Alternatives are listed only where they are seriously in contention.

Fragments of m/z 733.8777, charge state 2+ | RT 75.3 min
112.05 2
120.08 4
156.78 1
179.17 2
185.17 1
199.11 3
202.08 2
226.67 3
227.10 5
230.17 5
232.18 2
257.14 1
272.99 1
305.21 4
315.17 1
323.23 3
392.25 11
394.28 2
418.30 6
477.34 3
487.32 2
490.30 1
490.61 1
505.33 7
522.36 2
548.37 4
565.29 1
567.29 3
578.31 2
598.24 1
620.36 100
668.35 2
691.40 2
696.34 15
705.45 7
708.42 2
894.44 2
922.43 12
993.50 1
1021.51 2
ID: [TMTpro]-LC[Methylthio]EPEVLNSL 98%
Mods: a TMTpro tag on the N-terminus and methylthio (MMTS) blocking on C2
Chemical formula: C57[13C]7H108N12[15N]2O20S2
Error: -5.0 ppm
Intensity explained: 21%
Backbone bonds with an ion: 5 of 9
Precursor neutral mass: 1465.741 Da
Termini: one end was not made by the enzyme
Annotated peaks: 696.34 -> b3, 922.43 -> b5, 418.30 -> b1, 305.21 -> whole tag, 567.29 -> b2, 1021.51 -> b6, 894.44 -> a5, 668.35 -> a3, 993.50 -> a6, 315.17 -> y3-H2O

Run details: The sample was prepared from Homo sapiens. Sample conditions: strain: LNCaP; material: nuclear lysate. The digest was prepared with trypsin. The instrument in this experiment was Orbitrap Exploris 480; ions were fragmented by HCD.